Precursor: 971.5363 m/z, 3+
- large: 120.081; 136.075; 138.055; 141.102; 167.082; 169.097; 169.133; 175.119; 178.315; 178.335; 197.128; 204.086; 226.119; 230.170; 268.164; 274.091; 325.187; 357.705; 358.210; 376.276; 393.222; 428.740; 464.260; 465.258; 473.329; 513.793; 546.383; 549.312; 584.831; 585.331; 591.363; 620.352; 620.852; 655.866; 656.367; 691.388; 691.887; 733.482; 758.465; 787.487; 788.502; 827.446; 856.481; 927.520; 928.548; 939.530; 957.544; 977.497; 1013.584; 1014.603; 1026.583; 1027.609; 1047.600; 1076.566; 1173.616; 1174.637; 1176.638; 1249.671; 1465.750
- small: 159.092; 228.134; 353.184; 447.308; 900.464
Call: [TMT6plex]-EAAAAAAAAVAAAAAAAAAAEPYPVSGAK[TMT6plex]
Estimated probability: 0.90
Close rivals: n/a
Calculated monoisotopic mass: 2911.5809 Da; Cleavages seen: 9 of 28; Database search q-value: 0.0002; From protein: RNA demethylase ALKBH5 (ALKBH5, Q6P6C2); Species: Homo sapiens; Residues whose order the peaks leave open: E1-A8, P22-Y23, P24-V25, S26-G27
Peaks accounted for:
- y(1), 376.276
- y(2), 447.308
- y(4), 591.363
- y(6), 787.487
- y(8), 1047.600
- y(9), 1176.638
- b(8), 856.481
- b(9), 927.520
- b(10), 1026.583
- Y immonium, 136.075
- cleaved tag, 230.170

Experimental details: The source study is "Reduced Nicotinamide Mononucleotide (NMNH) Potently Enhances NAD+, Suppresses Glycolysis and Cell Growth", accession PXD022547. Species of origin: Homo sapiens. Sample details: material: cultured cells. Enzyme: trypsin. Fragmentation: HCD; instrument: Orbitrap Fusion Lumos.